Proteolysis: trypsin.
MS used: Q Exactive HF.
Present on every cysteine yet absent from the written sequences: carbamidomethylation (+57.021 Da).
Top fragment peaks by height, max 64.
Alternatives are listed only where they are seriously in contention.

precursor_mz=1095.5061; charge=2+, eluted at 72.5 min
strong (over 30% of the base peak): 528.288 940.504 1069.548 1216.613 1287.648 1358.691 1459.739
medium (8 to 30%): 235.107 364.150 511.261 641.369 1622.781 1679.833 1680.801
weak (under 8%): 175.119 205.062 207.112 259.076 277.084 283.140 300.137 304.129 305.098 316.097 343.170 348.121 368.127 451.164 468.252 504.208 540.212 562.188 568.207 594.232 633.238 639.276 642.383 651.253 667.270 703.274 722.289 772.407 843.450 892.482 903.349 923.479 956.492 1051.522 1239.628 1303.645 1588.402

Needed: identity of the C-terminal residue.
R, that is, arginine.

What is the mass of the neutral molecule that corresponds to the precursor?
2188.998 Da; that is (m/z − 1.00728) times 2.

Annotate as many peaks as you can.
175.119 is y1 +R, 528.288 is y5, 641.369 is y6 +L, 772.407 is y7 +M, 843.450 is y8 +A, 940.504 is y9 +P, 1069.548 is y10 +E, 1216.613 is y11 +F, 1287.648 is y12 +A, 1358.691 is y13 +A, 1459.739 is y14 +T, 1679.833 is y16 +GY, 235.107 is b2 +YA, 364.150 is b3 +E, 568.207 is b5 +M(+15.99)G, 903.349 is b8 +YTA, 343.170 is y3-NH3, 511.261 is y5-NH3, 923.479 is y9-NH3, 504.208 is b5-CH4SO, 667.270 is b6-CH4SO, 207.112 is a2, 540.212 is a5, 205.062 is internal M(+15.99)G, 259.076 is internal EM(+15.99)-H2O, 277.084 is internal EM(+15.99), 283.140 is internal PAN, 300.137 is internal PAM, 348.121 is internal AEM(+15.99), 368.127 is internal M(+15.99)GY

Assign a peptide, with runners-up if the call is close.
  YAEM(+15.99)GYTAAFEPAMLPANAR (0.99)

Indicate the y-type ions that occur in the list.
y1, y5, y6, y7, y8, y9, y10, y11, y12, y13, y14 and y16.